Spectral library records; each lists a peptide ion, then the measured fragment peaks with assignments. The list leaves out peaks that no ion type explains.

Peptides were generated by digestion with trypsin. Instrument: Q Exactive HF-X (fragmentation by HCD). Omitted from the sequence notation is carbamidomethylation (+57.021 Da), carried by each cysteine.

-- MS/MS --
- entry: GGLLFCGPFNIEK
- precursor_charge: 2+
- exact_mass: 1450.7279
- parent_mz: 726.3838
# M/Z|Relative intensity|annotation
120.082|0.259|imm F
129.104|0.116|y_1-H2O
130.088|0.073|y_1-NH3
133.045|0.039|imm C(cam)
143.120|0.116|GL-CO internal
147.115|0.162|y_1
171.115|0.049|GL internal
199.183|0.074|LL-CO internal
200.142|0.094|a_3
227.178|0.067|LL internal
228.137|1.000|b_3
233.168|0.161|LF-CO internal
258.149|0.078|y_2-H2O
261.162|0.057|LF internal
262.122|0.056|FN internal
276.160|0.096|y_2
308.110|0.045|FC internal
313.228|0.235|a_4
341.223|0.265|b_4
359.176|0.039|PFN internal
375.207|0.134|FNI internal
389.243|0.068|y_3
460.299|0.154|a_5
482.739|0.102|y_8^2
488.297|0.061|b_5
503.290|0.075|y_4
556.270|0.079|y_9^2
747.413|0.168|y_6
804.436|0.569|y_7
947.441|0.104|y_8-NH3
964.468|0.702|y_8
1111.538|0.691|y_9
1224.630|0.097|y_10
P(correct): 0.99